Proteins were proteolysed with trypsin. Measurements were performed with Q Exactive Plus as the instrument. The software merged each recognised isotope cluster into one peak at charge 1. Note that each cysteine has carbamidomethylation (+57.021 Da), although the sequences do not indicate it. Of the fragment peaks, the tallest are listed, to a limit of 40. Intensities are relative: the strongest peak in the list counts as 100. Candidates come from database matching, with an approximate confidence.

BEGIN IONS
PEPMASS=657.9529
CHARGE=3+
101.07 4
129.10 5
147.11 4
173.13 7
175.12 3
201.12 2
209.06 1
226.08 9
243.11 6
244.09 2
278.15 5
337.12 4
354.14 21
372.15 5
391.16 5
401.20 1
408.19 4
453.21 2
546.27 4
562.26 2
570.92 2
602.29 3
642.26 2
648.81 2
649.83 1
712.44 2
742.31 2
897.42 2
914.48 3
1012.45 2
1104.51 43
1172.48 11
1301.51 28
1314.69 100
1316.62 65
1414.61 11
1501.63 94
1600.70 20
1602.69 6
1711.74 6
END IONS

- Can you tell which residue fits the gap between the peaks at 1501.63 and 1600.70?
  Here the gap is 99.07, a match for valine (V) with its residue mass of 99.07.

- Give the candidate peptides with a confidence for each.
  - ENQVSIECDTTCKEMK, probability 99%

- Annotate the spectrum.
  {"1501.63": "y12", "1301.51": "y10", "354.14": "b3-H2O", "1600.70": "y13", "1414.61": "y11", "1172.48": "y9", "226.08": "b2-H2O", "173.13": "int. SI-CO", "1711.74": "y14-NH3", "243.11": "int. NQ", "129.10": "y1-H2O", "278.15": "y2", "372.15": "b3", "147.11": "y1", "101.07": "Imm-Q", "244.09": "b2", "642.26": "y10-H2O²⁺", "742.31": "y12-H2O²⁺", "1012.45": "y8", "201.12": "int. SI", "897.42": "y7", "453.21": "b4-H2O"}

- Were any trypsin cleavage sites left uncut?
  Number missed: 1, directly after K13.

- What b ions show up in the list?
  b2 and b3.

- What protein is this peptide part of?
  NF-X1-type zinc finger protein NFXL1 (NFXL1, Q6ZNB6), residues 816 to 831.

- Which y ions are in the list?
  y1, y2, y7, y8, y9, y10, y11, y12 and y13.